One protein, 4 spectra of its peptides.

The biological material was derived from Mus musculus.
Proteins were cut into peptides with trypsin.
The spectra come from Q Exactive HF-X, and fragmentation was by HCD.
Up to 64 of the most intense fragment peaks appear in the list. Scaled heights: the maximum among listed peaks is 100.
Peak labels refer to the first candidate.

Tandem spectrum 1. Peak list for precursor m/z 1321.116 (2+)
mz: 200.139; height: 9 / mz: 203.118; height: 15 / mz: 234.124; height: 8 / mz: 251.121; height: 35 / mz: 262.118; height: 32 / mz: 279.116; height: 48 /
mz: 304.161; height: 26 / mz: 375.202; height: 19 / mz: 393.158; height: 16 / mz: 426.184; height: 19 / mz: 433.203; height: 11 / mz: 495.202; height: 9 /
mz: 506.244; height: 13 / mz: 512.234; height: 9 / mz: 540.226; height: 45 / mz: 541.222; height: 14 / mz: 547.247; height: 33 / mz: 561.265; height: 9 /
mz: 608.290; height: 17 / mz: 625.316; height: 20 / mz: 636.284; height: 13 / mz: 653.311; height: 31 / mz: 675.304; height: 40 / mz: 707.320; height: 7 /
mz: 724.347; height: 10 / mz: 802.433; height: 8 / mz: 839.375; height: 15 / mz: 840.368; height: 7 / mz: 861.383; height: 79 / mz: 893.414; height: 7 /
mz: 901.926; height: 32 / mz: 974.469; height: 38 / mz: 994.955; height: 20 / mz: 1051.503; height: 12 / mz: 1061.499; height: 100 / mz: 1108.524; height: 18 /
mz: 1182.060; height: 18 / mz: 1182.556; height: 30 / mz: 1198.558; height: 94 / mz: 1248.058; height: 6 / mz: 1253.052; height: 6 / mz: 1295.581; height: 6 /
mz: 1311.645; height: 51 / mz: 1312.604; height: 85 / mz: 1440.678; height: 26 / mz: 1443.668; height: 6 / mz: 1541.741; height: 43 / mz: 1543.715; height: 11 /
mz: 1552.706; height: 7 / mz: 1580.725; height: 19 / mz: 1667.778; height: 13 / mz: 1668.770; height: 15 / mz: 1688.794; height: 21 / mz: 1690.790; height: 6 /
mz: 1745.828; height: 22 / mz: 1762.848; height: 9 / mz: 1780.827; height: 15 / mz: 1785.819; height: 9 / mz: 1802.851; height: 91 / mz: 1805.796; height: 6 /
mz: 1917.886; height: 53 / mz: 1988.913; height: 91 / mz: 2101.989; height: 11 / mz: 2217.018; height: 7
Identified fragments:
234.124  int(FN-CO)
251.121  a2+
262.118  int(FN)
279.116  b2+
304.161  y2+
375.202  int(FNI)
393.158  int(MFN)
426.184  b3+
433.203  y3+
506.244  int(MFNI)
512.234  a4+
540.226  b4+
547.247  y4+
625.316  a5+
636.284  b5-NH3+
653.311  b5+
675.304  y5+
707.320  b6-NH3+
724.347  b6+
839.375  b7+
861.383  y6+
893.414  y15-NH3++
901.926  y15++
974.469  y7+
994.955  y17++
1051.503  y18++
1061.499  y8+
1108.524  y19++
1182.060  y20++
1182.556  y20++ 13C
1198.558  y9+
1311.645  y10+
1312.604  precursor-NH3++
1440.678  y11+
1443.668  b13+
1541.741  y12+
1580.725  b14+
1688.794  y13+
1745.828  y14+
1780.827  b16+
1785.819  y15-NH3+
1802.851  y15+
1917.886  y16+
1988.913  y17+
2101.989  y18+
Top hit: FMFNIADGGFTELHSLWQNEER (firm, 99%)

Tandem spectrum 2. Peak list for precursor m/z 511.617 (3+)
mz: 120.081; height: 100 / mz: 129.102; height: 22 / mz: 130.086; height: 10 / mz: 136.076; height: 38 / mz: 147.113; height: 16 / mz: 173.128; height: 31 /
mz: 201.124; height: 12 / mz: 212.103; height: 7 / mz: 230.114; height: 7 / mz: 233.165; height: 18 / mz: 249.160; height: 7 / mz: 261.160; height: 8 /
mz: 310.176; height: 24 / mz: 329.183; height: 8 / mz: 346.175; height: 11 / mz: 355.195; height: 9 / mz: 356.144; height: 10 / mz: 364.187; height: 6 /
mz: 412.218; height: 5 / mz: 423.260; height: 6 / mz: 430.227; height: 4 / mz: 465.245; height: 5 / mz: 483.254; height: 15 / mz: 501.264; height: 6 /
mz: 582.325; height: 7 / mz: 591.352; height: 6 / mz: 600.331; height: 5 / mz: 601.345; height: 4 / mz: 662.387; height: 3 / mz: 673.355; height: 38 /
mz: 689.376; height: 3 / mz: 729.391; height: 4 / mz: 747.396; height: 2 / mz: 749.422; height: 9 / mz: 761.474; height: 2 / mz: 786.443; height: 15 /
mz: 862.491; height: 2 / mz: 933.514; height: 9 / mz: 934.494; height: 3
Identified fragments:
120.081  imm. F
129.102  y1-H2O+
130.086  y1-NH3+
136.076  imm. Y
147.113  y1+
173.128  a2+
201.124  b2+
212.103  int(QT-H2O)
230.114  int(QT)
233.165  int(FL-CO)
261.160  int(FL)
310.176  y2+
329.183  b3+
346.175  int(LYS-H2O)
364.187  int(LYS)
412.218  b4-H2O+
423.260  y3+
430.227  b4+
483.254  b5-H2O+
501.264  b5+
582.325  b6-H2O+
600.331  b6+
673.355  y5+
729.391  b7-H2O+
747.396  b7+
786.443  y6+
933.514  y7+
Top hit: TVQTAVFLYSLYK (firm, 99%)

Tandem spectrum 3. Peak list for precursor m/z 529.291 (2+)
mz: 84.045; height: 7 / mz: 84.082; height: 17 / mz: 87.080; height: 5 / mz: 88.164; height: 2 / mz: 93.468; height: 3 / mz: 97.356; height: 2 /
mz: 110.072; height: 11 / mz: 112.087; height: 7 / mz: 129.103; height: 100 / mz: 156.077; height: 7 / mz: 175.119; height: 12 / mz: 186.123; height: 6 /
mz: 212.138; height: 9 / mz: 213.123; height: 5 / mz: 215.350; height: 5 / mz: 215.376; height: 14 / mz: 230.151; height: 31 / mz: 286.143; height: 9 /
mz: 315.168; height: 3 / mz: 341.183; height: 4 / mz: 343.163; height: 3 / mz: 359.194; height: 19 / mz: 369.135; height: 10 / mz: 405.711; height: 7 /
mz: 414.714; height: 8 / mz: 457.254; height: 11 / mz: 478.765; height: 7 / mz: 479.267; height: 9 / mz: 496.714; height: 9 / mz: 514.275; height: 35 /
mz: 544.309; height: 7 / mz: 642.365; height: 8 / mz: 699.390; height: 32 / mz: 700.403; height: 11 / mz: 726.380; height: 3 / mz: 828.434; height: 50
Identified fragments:
84.045  imm. E-H2O
84.082  imm. K-NH3
112.087  imm. R-NH3
175.119  y1+
186.123  int(GK)
212.138  b2-H2O+
213.123  b2-NH3+
230.151  b2+
315.168  int(KEG)
341.183  b3-H2O+
359.194  b3+
405.711  y8-H2O++
414.714  y8++
457.254  y4+
478.765  y9++
514.275  y5+
544.309  b5+
642.365  y6+
699.390  y7+
828.434  y8+
Top hit: TKEGKGPNAR (firm, 99%)

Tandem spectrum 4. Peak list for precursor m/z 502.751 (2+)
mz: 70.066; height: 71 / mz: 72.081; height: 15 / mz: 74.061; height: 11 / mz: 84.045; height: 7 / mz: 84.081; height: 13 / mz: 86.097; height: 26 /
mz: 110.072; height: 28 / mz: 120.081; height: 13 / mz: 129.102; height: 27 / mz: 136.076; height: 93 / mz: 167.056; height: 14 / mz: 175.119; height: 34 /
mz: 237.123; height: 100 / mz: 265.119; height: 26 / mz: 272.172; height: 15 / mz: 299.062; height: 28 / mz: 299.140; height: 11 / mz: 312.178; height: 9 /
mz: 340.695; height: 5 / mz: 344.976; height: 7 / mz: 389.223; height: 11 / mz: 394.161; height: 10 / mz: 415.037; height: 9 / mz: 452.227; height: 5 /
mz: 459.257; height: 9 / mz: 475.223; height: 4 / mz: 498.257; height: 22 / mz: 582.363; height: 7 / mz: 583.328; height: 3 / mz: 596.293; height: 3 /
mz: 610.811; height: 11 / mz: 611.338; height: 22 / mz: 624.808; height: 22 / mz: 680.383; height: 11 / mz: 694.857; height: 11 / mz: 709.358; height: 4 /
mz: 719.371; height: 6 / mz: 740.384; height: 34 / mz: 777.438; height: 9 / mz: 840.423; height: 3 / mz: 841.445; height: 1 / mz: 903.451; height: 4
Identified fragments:
74.061  a1+
84.045  imm. E-H2O
86.097  imm. L/I
110.072  imm. H
136.076  imm. Y
175.119  y1+
237.123  a2+
265.119  b2+
312.178  y2+
394.161  b3+
452.227  y6++
498.257  y3+
611.338  y4+
740.384  y5+
903.451  y6+
Top hit: TYEIWHR (firm, 99%)

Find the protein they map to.
Chromodomain-helicase-DNA-binding protein 4 (Chd4, Q6PDQ2).